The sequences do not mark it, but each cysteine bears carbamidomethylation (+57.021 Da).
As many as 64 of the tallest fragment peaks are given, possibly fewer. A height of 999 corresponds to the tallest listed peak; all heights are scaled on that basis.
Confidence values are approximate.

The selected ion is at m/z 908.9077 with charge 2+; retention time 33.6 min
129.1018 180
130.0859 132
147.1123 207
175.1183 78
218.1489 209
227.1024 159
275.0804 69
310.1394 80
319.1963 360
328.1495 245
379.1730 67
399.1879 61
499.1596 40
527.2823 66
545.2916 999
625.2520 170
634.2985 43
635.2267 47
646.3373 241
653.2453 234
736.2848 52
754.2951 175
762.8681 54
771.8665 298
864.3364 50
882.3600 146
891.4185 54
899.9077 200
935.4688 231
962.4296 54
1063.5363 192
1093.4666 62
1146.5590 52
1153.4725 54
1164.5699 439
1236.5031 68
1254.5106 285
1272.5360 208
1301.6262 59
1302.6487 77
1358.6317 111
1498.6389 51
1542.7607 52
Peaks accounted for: 147.1123 y1 | 218.1489 y2 | 319.1963 y3 | 545.2916 y5 | 646.3373 y6 | 935.4688 y9 | 1063.5363 y10 | 1164.5699 y11 | 1301.6262 y12 | 1358.6317 y13 | 1542.7607 y15 | 771.8665 y15^2+ | 275.0804 b2 | 653.2453 b6 | 754.2951 b7 | 882.3600 b8 | 1272.5360 b12 | 1498.6389 b14 | 129.1018 y1-H2O | 130.0859 y1-NH3 | 527.2823 y5-H2O | 1146.5590 y11-H2O | 762.8681 y15-H2O^2+ | 499.1596 b5-NH3 | 635.2267 b6-H2O | 736.2848 b7-H2O | 864.3364 b8-H2O | 1153.4725 b11-H2O | 1254.5106 b12-H2O | 625.2520 a6 | 899.9077 precursor-H2O^2+ | 227.1024 internal PE | 310.1394 internal TPE-H2O | 328.1495 internal TPE | 379.1730 internal PSGH | 399.1879 internal PETA
Assignment: CNPSGHTQSTTTPETAK
P(correct): 99%
Modified residues: only the fixed ones | Molecular formula: C72H117N23O30S | Monoisotopic mass: 1815.8057 Da | Precursor error: -2.7 ppm | Backbone bonds with an ion: 11 of 16 | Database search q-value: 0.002 | Specificity: one end was not made by the enzyme | Order not fixed by the main ion series: C1-N2, P3-S4, S9-T11, P13-E14

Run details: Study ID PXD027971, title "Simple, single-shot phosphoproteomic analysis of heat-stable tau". The study covers Macaca mulatta and Rattus norvegicus. The sample: material: dorsolateral prefrontal cortex; time: 25.3 years of age; age group: aged; extract: heat-stable fraction, total lysate (unenriched). Digested with trypsin. Mass spectrometer used: Q Exactive.